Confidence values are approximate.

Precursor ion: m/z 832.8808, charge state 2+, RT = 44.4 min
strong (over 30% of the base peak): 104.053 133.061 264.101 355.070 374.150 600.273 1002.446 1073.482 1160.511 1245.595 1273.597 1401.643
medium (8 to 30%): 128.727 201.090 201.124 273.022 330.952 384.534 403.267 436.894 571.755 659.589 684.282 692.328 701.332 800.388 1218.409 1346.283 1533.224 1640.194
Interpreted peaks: 133.06 -> y(1), 264.10 -> y(2), 600.27 -> b(6), 800.39 -> b(8), 1002.45 -> b(10), 1073.48 -> b(11), 1160.51 -> b(12), 1273.60 -> b(13), 701.33 -> b(14)++, 374.15 -> y(3)-H2O, 571.76 -> b(12)-H2O++, 692.33 -> b(14)-H2O++, 1245.60 -> a(13), 201.12 -> int IS, 104.05 -> imm. M
Assignment: GRSPSDISSDASLQMN
Confidence in the match: 99%
Modifications: none
Precursor mass error: -0.1 ppm
Intensity explained: 62%
Cleavages seen: 8 of 15
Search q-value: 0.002
Taxon: Sus scrofa
Precursor neutral mass: 1663.747 Da
Termini: one end was not made by the enzyme
Order not shown by the fragments: G1-D6, I7-S8, S9-D10

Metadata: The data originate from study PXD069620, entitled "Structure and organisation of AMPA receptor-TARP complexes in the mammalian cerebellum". The analysed material came from Sus scrofa domesticus. Synaptosomes were solubilised in digitonin or LMNG, with optional anti-GluA2 pre-depletion, then GluA4 complexes were purified by nanobody. Eluates were reduced, alkylated and trypsin-digested, then desalted on stage tips. Nano-LC C18 Q Exactive Plus DDA top15; MaxQuant LFQ/iBAQ. Recorded for this sample: material: cerebellar synaptosome AMPA receptor complexes; treatment: GluA4 nanobody (Nb74) pull-down. Proteins were digested with trypsin. Peptides were fragmented with HCD and the spectra were recorded on Q Exactive Plus.